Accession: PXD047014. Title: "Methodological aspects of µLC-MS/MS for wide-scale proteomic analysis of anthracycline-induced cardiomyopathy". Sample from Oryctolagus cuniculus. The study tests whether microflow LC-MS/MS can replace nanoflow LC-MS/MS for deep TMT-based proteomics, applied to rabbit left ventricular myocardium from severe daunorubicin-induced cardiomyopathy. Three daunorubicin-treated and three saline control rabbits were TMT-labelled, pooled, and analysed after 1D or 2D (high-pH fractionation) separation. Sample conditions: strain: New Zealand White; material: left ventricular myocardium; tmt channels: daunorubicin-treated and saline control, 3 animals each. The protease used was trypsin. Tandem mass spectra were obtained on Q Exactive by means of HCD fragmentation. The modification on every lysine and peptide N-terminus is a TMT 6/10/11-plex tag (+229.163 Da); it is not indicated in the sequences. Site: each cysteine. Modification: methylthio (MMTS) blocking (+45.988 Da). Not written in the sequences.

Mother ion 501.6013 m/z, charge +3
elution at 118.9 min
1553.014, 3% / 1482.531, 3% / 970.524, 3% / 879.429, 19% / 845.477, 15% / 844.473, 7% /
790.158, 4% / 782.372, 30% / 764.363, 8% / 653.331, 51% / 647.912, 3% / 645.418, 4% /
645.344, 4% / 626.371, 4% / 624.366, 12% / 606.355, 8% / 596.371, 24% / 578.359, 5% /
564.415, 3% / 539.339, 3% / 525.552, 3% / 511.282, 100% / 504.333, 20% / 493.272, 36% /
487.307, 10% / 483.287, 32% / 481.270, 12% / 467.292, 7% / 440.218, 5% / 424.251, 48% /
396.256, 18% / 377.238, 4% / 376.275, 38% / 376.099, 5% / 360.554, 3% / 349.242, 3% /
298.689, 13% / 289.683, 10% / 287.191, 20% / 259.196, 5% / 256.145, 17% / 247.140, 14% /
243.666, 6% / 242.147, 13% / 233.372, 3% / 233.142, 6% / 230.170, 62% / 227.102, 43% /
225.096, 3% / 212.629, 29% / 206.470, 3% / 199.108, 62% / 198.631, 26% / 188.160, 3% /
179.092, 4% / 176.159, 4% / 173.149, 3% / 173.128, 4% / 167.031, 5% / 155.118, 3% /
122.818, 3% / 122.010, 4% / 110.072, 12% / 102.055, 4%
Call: GHSIPECQK (confident, 99%)
Chemical formula: C58[13C]8H109N15[15N]2O18S2
Explained intensity: 78%
Cleavages seen: 8 of 8
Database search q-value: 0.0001
From protein: Citrate synthase (CS, A0A5F9DU85)
Protein's organism: Oryctolagus cuniculus
Observed mass: 1501.782 Da
Explained peaks: y1 +K = 376.275; y2 +Q = 504.333; y3 +C = 653.331; y4 +E = 782.372; y5 +P = 879.429; y5^2 = 440.218; b1 +G = 287.191; b2 +H = 424.251; b2^2 = 212.629; b3 +S = 511.282; b3^2 = 256.145; b4 +I = 624.366; y2-NH3 = 487.307; y4-H2O = 764.363; b3-H2O = 493.272; b3-H2O^2 = 247.140; b4-H2O = 606.355; a1 = 259.196; a2 = 396.256; a3 = 483.287; a4 = 596.371; int(PE-CO) = 199.108; int(HS) = 225.096; int(PE) = 227.102; int(PEC) = 376.099; imm(E) = 102.055; imm(H) = 110.072; intact tag = 230.170